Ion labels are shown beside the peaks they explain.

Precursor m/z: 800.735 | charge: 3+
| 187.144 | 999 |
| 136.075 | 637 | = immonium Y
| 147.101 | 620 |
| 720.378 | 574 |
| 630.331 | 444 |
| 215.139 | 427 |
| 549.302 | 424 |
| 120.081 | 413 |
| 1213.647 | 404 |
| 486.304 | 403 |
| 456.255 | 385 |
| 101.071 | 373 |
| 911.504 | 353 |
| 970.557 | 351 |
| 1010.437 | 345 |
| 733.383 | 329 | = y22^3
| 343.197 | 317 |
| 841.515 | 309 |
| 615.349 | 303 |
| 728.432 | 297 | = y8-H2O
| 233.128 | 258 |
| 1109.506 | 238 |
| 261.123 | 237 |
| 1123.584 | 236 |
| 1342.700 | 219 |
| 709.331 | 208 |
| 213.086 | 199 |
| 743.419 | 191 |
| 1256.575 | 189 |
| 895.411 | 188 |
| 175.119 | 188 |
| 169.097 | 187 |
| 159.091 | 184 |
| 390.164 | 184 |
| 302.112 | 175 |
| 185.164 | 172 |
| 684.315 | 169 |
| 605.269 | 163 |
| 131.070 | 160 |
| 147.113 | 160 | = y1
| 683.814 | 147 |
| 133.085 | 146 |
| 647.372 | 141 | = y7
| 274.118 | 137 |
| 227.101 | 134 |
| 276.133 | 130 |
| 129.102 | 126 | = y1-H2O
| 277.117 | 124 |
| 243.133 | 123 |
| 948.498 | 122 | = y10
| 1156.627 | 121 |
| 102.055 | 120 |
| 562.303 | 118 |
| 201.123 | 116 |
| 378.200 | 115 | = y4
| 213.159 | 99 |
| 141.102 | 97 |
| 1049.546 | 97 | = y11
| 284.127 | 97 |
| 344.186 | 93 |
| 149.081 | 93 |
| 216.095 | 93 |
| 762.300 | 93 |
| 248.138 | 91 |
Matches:
  DSPYNALGTGLVYTSDVGLVSSGK [0.60]
  LGFDLESVASQEPDPALGNGGLGR picked at isotope +1 [0.15]
The fragments do not clearly separate these candidates.
Observed mass: 2399.183 Da
Looks chimeric with: TIQFVDWC[+57.0215]PTGFK (2+, m/z 799.89): b2 215.139, b3 343.197, y5 549.302, y6 709.331, y7 895.411, y8 1010.437, y9 1109.506, y10 1256.575

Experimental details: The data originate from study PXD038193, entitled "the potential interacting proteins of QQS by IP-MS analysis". Taxon: Arabidopsis thaliana. Experimental condition: material: anthers; time: flower stage 12-15; genotype: QQS overexpression (35S:QQS-GFP); extract: anti-GFP immunoprecipitation. Proteins were proteolysed with trypsin. Data were collected with HCD fragmentation on LTQ.